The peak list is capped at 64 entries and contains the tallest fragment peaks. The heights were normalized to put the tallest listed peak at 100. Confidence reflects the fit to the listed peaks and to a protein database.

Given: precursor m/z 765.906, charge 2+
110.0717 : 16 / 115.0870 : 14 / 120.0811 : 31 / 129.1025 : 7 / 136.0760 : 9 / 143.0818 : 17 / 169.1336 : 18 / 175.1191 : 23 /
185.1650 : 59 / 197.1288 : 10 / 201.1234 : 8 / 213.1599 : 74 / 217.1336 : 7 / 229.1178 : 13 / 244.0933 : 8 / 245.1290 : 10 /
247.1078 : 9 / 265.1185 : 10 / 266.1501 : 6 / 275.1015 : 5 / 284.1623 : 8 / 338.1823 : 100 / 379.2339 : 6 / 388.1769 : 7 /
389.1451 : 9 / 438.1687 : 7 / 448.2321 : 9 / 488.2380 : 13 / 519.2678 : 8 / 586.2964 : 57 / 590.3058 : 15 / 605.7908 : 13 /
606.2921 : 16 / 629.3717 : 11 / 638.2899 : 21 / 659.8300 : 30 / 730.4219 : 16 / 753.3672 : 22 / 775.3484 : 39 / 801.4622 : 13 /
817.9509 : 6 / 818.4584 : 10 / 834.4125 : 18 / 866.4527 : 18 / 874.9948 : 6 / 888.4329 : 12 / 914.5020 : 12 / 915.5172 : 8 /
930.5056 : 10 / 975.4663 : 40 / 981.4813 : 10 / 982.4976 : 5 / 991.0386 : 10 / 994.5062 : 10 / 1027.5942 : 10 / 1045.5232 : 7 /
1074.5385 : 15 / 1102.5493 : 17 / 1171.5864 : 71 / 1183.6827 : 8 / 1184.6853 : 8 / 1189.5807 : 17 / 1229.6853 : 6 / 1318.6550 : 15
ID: IVFPVSIHNADYR
ID confidence: very high
Molecular formula: C71H107N19O19
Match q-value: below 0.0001
Source protein: Tellurium resistance protein (terE, Q0RNC4)
Position in protein: 105-117
Species: Frankia alni
Observed mass: 1529.797 Da
Fragment annotation:
110.0717,H immonium
120.0811,F immonium
136.0760,Y immonium
169.1336,internal PV-CO
175.1191,y1
185.1650,a2
197.1288,internal PV
201.1234,internal SI
213.1599,b2
217.1336,internal FP-CO
245.1290,internal FP
266.1501,internal PVS-H2O
284.1623,internal PVS
338.1823,y2
388.1769,y6 2+
488.2380,y8 2+
586.2964,y10 2+
638.2899,y5
659.8300,y11 2+
775.3484,y6
888.4329,y7
975.4663,y8
1074.5385,y9
1171.5864,y10
1318.6550,y11
Probably co-isolated: LDLSGDEATGANIVR (2+), giving b2 229.1178, y6 629.3717, y7 730.4219, y8 801.4622, y9 930.5056, y10 1045.5232, y11 1102.5493, y12 1189.5807

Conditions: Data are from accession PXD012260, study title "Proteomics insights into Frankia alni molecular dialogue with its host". The sample was sourced from Frankia alni ACN14a. Sample details: strain: ACN14a. For digestion, trypsin was used. Instrument | Q Exactive.